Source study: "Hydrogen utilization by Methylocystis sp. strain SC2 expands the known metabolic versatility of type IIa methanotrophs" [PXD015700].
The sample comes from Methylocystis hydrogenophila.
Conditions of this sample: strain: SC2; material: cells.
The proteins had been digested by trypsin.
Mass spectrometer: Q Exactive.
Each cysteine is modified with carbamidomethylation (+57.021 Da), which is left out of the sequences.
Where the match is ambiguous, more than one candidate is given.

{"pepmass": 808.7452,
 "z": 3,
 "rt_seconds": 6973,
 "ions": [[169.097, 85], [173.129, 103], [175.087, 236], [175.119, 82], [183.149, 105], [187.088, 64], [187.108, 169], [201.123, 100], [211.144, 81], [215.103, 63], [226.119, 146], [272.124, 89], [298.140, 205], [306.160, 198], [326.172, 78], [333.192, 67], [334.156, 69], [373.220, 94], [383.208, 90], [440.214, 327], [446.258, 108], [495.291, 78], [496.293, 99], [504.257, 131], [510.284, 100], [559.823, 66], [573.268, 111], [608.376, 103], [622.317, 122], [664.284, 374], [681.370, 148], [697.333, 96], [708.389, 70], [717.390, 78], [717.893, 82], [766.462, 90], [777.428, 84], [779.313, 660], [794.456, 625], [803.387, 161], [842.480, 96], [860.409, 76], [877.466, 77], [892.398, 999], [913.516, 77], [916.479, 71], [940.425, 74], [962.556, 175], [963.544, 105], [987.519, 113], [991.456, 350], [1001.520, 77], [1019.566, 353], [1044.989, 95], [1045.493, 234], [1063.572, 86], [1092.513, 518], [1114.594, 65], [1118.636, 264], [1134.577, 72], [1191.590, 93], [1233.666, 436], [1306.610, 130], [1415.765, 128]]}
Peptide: WPVIGQLPAGVDVTVLDCGGGWK [likely, 80%] / PWVIGQLPAGVDVTVLDCGGGWK [long shot, 10%]
The peaks leave doubt about the order of one residue pair.
Fragment assignments for the first candidate: 333.192 (y2), 504.257 (y5), 664.284 (y6), 779.313 (y7), 892.398 (y8), 1092.513 (y10), 1191.590 (y11), 1306.610 (y12), 383.208 (b3), 496.293 (b4), 681.370 (b6), 794.456 (b7), 1019.566 (b10), 1118.636 (b11), 1233.666 (b12), 777.428 (b7-17), 1415.765 (b14-18), 766.462 (a7), 169.097 (int PA), 173.129 (int VT-28), 183.149 (int LP-28), 187.108 (int VD-28), 201.123 (int VT), 211.144 (int LP), 215.103 (int VD), 226.119 (int PAG), 272.124 (int GVD), 440.214 (int PAGVD), 495.291 (int PVIGQ), 608.376 (int PVIGQL)